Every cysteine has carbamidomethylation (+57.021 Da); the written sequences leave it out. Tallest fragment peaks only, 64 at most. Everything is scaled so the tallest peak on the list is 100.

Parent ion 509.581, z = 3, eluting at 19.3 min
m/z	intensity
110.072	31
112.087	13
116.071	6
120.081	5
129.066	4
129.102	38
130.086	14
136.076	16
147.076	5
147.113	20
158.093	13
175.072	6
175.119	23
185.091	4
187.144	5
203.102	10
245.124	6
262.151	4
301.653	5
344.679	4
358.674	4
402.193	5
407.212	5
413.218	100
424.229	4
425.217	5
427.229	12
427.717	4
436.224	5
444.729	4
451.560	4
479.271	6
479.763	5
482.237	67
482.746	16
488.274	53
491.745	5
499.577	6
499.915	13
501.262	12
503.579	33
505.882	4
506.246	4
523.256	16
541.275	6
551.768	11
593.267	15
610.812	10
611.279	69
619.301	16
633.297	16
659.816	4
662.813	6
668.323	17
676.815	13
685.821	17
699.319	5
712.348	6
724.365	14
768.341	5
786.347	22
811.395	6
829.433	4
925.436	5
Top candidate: SSDRRNSLEGYSR
Match probability: 99%
Alternatives: none
Modified residues: none | Formula: C60H99N23O24 | Protein: Putative RNA-binding protein 15B (RBM15B, Q8NDT2) | Location: 556-568 | Taxon: Homo sapiens | Precursor neutral mass: 1525.721 Da | Stretches of unproven order: none
Explained peaks:
175.12	y(1)+
262.15	y(2)+
425.22	y(3)+
482.24	y(4)+
611.28	y(5)+
724.37	y(6)+
811.40	y(7)+
925.44	y(8)+
541.28	y(9)++
413.22	y(10)+++
451.56	y(11)+++
175.07	b(2)+
301.65	b(5)++
358.67	b(6)++
402.19	b(7)++
523.26	b(9)++
551.77	b(10)++
633.30	b(11)++
676.82	b(12)++
158.09	y(1)-NH3+
245.12	y(2)-NH3+
593.27	y(5)-H2O+
610.81	y(10)-NH3++
668.32	y(11)-NH3++
699.32	b(6)-NH3+
786.35	b(7)-NH3+
147.08	a(2)+
503.58	p-H2O+++
112.09	imm(R-NH3)
136.08	imm(Y)

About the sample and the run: This sample is of Homo sapiens origin. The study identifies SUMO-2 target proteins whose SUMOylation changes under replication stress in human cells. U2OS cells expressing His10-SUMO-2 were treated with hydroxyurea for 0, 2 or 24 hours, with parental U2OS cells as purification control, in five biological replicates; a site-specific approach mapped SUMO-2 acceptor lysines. Conditions of this sample: strain: U2OS; treatment: untreated; time: 0 h; extract: His10-SUMO-2 conjugate purification (denaturing). Protein digestion was performed with trypsin. The spectra were recorded with HCD fragmentation.